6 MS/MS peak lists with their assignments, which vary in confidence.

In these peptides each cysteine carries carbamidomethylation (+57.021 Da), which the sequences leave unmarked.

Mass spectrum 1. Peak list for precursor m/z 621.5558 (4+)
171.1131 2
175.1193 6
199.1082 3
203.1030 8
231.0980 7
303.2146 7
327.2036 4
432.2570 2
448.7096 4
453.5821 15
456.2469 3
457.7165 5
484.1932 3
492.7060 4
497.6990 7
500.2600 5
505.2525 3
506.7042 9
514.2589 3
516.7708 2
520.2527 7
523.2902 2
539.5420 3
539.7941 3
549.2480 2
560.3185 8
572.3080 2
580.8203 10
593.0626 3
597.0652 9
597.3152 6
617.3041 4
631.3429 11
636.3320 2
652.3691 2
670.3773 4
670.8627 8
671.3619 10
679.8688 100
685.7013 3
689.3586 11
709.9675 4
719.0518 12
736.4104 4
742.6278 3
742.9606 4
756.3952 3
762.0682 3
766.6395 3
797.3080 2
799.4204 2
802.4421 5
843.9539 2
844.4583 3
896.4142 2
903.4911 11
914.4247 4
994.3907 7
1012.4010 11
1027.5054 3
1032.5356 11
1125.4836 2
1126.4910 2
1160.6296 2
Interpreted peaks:
* 175.12 = y1
* 303.21 = y2
* 432.26 = y3
* 560.32 = y4
* 689.36 = y5
* 802.44 = y6
* 903.49 = y7
* 1032.54 = y8
* 516.77 = y8^2
* 1160.63 = y9
* 580.82 = y9^2
* 631.34 = y10^2
* 679.87 = y11^2
* 453.58 = y11^3
* 736.41 = y12^2
* 843.95 = y14^2
* 231.10 = b2
* 797.31 = b6
* 1012.40 = b8
* 506.70 = b8^2
* 1125.48 = b9
* 572.31 = y9-NH3^2
* 670.86 = y11-H2O^2
* 914.42 = b8-H3PO4
* 994.39 = b8-H2O
* 457.72 = b8-H3PO4^2
* 497.70 = b8-H2O^2
* 1027.51 = b9-H3PO4
* 514.26 = b9-H3PO4^2
* 203.10 = a2
* 597.07 = prec-H3PO4^4
* 617.30 = prec-NH3^4
* 171.11 = PT-CO internal
* 199.11 = PT internal
* 327.20 = PTK internal
* 456.25 = PTKE internal
* 670.38 = PTKETI internal
* 597.32 = prec-H3PO4^4 13C
* 671.36 = y11-H2O^2 13C
* 844.46 = y14^2 13C
* 1126.49 = b9 13C
Rank 1: TET[+79.9663]QEKNTLPTKETIEQEKR (0.90); else T[+79.9663]ETQEKNTLPTKETIEQEKR (0.05)
Localization is not certain.
Cleavages seen: 14 of 19
Measured neutral mass: 2482.194 Da

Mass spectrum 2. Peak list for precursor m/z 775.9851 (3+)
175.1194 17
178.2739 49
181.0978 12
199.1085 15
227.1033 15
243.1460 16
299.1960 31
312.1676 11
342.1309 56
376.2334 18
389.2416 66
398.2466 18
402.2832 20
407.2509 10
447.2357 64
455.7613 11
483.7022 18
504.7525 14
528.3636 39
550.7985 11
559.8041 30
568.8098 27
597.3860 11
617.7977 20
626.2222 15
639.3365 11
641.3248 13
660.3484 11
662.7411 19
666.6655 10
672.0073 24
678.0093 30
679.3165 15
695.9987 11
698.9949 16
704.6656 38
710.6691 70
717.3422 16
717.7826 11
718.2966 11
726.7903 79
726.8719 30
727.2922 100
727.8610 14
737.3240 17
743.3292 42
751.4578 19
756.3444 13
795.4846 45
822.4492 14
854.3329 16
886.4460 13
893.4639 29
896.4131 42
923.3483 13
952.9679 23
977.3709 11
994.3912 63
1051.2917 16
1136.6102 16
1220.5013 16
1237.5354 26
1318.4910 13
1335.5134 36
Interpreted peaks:
* 528.36 = y4
* 893.46 = y7
* 447.24 = y7^2
* 504.75 = y8^2
* 617.80 = y10^2
* 243.15 = b2
* 626.22 = b5
* 854.33 = b7
* 597.39 = y5-H3PO4
* 299.20 = y5-H3PO4^2
* 795.48 = y7-H3PO4
* 398.25 = y7-H3PO4^2
* 455.76 = y8-H3PO4^2
* 1136.61 = y10-H3PO4
* 568.81 = y10-H3PO4^2
* 312.17 = b3-H3PO4
* 641.32 = b6-H3PO4
* 923.35 = b8-H3PO4
* 994.39 = b9-H3PO4
* 1335.51 = b12-H3PO4
* 743.33 = prec-H3PO4^3
* 342.13 = PED internal
Rank 1: KNS[+79.9663]TDLDS[+79.9663]APEDPTS[+79.9663]PKRK (0.75); else KNST[+79.9663]DLDS[+79.9663]APEDPTS[+79.9663]PKRK (0.20)
Localization is not certain.
Measured neutral mass: 2324.933 Da

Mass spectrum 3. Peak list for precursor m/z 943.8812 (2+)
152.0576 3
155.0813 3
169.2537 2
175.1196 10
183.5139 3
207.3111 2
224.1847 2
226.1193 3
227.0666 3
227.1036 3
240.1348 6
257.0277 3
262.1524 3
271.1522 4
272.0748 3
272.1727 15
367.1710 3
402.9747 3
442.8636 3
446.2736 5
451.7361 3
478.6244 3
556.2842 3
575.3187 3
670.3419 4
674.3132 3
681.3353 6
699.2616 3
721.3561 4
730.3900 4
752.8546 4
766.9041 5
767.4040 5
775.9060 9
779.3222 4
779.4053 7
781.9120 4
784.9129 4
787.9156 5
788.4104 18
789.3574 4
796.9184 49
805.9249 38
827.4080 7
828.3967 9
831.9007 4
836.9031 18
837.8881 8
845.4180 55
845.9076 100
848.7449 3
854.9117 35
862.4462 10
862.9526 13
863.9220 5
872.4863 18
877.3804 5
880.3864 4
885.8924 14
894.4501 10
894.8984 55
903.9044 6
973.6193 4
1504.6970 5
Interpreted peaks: no assignments
Rank 1: unassigned
Measured neutral mass: 1885.748 Da

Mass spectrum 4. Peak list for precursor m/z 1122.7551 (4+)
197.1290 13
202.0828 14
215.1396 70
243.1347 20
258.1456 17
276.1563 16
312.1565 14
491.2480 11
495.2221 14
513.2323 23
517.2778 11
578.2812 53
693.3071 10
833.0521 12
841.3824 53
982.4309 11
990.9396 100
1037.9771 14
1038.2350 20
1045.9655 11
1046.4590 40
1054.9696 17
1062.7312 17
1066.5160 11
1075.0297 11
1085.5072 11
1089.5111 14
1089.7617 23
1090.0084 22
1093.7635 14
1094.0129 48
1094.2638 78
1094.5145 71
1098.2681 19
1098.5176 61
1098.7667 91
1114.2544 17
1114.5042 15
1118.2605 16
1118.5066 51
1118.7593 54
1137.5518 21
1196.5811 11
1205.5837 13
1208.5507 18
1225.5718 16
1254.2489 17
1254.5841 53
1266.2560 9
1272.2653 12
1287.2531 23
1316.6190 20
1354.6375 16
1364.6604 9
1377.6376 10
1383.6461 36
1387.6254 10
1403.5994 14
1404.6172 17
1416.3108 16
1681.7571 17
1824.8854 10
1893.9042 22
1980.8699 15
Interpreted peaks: no assignments
Rank 1: unassigned
Measured neutral mass: 4486.991 Da

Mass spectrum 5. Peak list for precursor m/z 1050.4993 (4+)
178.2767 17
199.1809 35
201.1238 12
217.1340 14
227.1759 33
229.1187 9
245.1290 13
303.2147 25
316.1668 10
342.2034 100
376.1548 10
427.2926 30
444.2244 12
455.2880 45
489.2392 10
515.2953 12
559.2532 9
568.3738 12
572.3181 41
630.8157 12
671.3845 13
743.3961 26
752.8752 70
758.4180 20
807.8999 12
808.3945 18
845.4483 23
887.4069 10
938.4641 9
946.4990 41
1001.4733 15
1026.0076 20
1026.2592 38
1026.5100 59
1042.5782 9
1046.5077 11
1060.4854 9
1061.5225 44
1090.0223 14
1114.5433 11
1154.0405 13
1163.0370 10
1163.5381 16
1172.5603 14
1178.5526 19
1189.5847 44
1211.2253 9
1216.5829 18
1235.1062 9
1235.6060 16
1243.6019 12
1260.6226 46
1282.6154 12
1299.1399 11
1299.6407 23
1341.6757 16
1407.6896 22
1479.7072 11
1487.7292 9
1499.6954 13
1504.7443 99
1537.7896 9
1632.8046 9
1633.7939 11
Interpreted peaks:
* 303.21 = y2
* 515.30 = y4
* 572.32 = y5
* 671.38 = y6
* 758.42 = y7
* 845.45 = y8
* 946.50 = y9
* 1061.52 = y10
* 1189.58 = y11
* 1260.62 = y12
* 630.82 = y12^2
* 1407.69 = y13
* 1504.74 = y14
* 752.88 = y14^2
* 1632.80 = y15
* 1154.04 = y21^2
* 1282.62 = y23^2
* 227.18 = b2
* 342.20 = b3
* 455.29 = b4
* 568.37 = b5
* 1163.04 = b20^2
* 1172.56 = y11-NH3
* 1243.60 = y12-NH3
* 1487.73 = y14-NH3
* 807.90 = y15-H2O^2
* 808.39 = y15-NH3^2
* 1479.71 = y27-H3PO4^2
* 1341.68 = b12-H3PO4
* 1537.79 = b14-H3PO4
* 1235.11 = b22-H3PO4^2
* 1299.14 = b23-H3PO4^2
* 199.18 = a2
* 427.29 = a4
* 1026.01 = prec-H3PO4^4
* 201.12 = LD-CO internal
* 217.13 = PF-CO internal
* 229.12 = LD internal
* 245.13 = PF internal
* 316.17 = PFA internal
* 444.22 = QPFA internal
* 559.25 = PFAQD internal
* 1026.26 = prec-H3PO4^4 13C
* 1026.51 = prec-H3PO4^4 13C2
* 1163.54 = b20^2 13C
* 1235.61 = b22-H3PO4^2 13C
* 1299.64 = b23-H3PO4^2 13C
* 1633.79 = y15 13C
Rank 1: ILDILGETCKS[+79.9663]EPVKEESSELEQPFAQDTSSVGPDRK (0.75); else ILDILGET[+79.9663]CKSEPVKEESSELEQPFAQDTSSVGPDRK (0.20)
Localization is not certain.
Measured neutral mass: 4197.968 Da

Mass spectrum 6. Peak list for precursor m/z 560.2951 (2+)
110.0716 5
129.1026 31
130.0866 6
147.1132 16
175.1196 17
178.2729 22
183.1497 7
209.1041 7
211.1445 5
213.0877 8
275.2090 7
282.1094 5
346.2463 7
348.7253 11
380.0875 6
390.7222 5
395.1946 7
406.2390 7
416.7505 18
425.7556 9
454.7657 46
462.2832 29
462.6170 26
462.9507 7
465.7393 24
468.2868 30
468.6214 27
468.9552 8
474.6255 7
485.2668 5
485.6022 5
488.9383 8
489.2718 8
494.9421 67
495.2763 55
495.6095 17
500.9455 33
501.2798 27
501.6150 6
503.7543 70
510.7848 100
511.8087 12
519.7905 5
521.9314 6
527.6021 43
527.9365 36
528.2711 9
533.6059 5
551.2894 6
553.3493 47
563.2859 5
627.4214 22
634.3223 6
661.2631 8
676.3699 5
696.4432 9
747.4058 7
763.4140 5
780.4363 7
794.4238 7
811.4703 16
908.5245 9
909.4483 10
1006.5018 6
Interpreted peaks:
* 147.11 = y1
* 275.21 = y2
* 346.25 = y3
* 627.42 = y6
* 794.42 = y7
* 909.45 = y8
* 1006.50 = y9
* 503.75 = y9^2
* 211.14 = b2
* 661.26 = b6
* 129.10 = y1-H2O
* 130.09 = y1-NH3
* 696.44 = y7-H3PO4
* 348.73 = y7-H3PO4^2
* 811.47 = y8-H3PO4
* 406.24 = y8-H3PO4^2
* 908.52 = y9-H3PO4
* 454.77 = y9-H3PO4^2
* 395.19 = b4-H3PO4
* 563.29 = b6-H3PO4
* 676.37 = b7-H3PO4
* 747.41 = b8-H3PO4
* 183.15 = a2
* 551.29 = prec-H2O^2
* 380.09 = PDS[+79.9663] internal
Rank 1: LPDS[+79.9663]PALAKK (0.99)
Cleavages seen: 8 of 9
Measured neutral mass: 1118.576 Da

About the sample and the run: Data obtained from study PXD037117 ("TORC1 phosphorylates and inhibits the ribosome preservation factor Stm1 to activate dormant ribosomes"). The study's record names Saccharomyces cerevisiae and Homo sapiens. What were the spectra measured on? Orbitrap Fusion Lumos.